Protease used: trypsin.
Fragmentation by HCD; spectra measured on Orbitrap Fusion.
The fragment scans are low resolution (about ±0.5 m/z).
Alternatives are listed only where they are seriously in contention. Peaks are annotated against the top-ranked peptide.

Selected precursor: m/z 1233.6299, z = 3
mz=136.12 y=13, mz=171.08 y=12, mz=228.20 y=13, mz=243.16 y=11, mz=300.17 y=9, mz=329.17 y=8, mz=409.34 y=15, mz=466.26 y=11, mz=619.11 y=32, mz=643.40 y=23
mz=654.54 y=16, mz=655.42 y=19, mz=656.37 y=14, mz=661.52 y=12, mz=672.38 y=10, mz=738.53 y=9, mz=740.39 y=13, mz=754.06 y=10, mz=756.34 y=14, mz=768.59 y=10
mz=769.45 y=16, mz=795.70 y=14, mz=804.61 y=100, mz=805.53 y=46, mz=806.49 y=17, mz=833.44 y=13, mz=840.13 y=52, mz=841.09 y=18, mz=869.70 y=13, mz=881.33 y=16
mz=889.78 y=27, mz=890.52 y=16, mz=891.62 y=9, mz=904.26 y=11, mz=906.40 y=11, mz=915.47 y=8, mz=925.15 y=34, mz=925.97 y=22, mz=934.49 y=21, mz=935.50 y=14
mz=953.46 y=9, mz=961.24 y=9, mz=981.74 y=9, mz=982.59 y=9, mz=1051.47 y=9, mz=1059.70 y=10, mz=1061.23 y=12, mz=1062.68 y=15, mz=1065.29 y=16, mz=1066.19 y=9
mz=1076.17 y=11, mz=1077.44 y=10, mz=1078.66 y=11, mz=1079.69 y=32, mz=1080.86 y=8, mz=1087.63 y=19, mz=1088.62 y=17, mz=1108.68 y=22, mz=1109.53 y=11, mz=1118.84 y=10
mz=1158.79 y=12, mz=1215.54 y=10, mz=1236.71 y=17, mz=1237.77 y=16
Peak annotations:
ion	m/z
y5	655.42
y6	768.59
y10	1236.71
y10++	619.11
y11++	654.54
y15++	869.70
y24+++	890.52
b4	409.34
b5	466.26
b9	934.49
b15++	804.61
b16++	840.13
b17++	889.78
b18++	925.15
b19++	981.74
b21-H2O++	1087.63
Y immonium	136.12
b9 M+1	935.50
y10 M+1	1237.77
First choice: TPPLGPQDQPDYLNAAVALETSLAPEELLNHTQR 90%
Chemical formula: C162H256N44O55
Theoretical neutral mass: 3697.8588 Da
Bond coverage: 13 of 33
Observed mass: 3697.868 Da